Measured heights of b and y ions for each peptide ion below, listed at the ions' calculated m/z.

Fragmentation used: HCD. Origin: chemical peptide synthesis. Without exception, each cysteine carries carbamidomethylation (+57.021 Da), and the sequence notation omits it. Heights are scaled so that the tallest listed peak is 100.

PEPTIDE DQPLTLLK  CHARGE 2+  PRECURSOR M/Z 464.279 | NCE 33
1) 147.11   39 y1
2) 244.09   48 b2
3) 260.20   26 y2
4) 342.74   33 y6^2+
5) 373.28   14 y3
6) 474.33   23 y4
7) 587.41   12 y5
8) 684.47   100 y6
9) 781.45   2 b7

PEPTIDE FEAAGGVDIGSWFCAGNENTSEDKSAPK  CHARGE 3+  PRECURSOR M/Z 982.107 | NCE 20
1) 244.17   22 y2
2) 277.12   100 b2
3) 348.16   95 b3
4) 419.19   39 b4
5) 476.21   15 b5
6) 530.33   12 y5
7) 533.24   8 b6
8) 632.30   26 b7
9) 688.82   11 y13^2+
10) 747.33   16 b8
11) 804.35   9 y15^2+
12) 860.41   18 b9
13) 861.43   14 y8
14) 962.48   15 y9
15) 1042.95   62 y19^2+
16) 1076.52   14 y10
17) 1099.49   20 y20^2+
18) 1157.01   41 y21^2+
19) 1205.56   12 y11
20) 1206.54   24 y22^2+
21) 1235.05   28 y23^2+
22) 1263.56   61 y24^2+
23) 1299.08   21 y25^2+
24) 1334.60   25 y26^2+

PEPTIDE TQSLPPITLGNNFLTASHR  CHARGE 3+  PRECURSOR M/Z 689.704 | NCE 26
1) 175.12   1 y1
2) 230.11   16 b2
3) 286.15   1 y5^2+
4) 312.18   1 y2
5) 317.15   7 b3
6) 342.69   1 y6^2+
7) 399.21   1 y3
8) 416.23   1 y7^2+
9) 430.23   3 b4
10) 470.25   1 y4
11) 527.28   1 b5
12) 530.27   1 y9^2+
13) 558.78   1 y10^2+
14) 571.29   2 y5
15) 615.32   1 y11^2+
16) 665.85   1 y12^2+
17) 684.38   4 y6
18) 737.42   1 b7
19) 770.92   4 y14^2+
20) 819.44   100 y15^2+
21) 831.45   1 y7
22) 838.47   1 b8
23) 875.98   4 y16^2+
24) 919.50   12 y17^2+
25) 945.49   1 y8
26) 1059.53   1 y9
27) 1116.55   2 y10
28) 1229.64   1 y11
29) 1330.69   1 y12
30) 1443.77   1 y13
31) 1540.82   1 y14

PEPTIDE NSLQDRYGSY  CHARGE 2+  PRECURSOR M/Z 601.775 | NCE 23
1) 182.08   28 y1
2) 202.08   36 b2
3) 269.11   18 y2
4) 315.17   32 b3
5) 326.13   8 y3
6) 443.22   7 b4
7) 444.70   4 y7^2+
8) 467.72   2 b8^2+
9) 489.20   9 y4
10) 501.24   22 y8^2+
11) 511.24   12 b9^2+
12) 544.75   8 y9^2+
13) 558.25   3 b5
14) 645.30   9 y5
15) 714.35   11 b6
16) 760.33   52 y6
17) 877.42   14 b7
18) 888.38   100 y7
19) 934.44   17 b8
20) 1001.47   53 y8
21) 1021.47   19 b9
22) 1088.50   6 y9

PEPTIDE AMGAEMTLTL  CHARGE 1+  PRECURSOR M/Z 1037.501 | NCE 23
1) 460.19   16 b5
2) 591.23   17 b6
3) 692.27   34 b7
4) 805.36   100 b8
5) 906.41   65 b9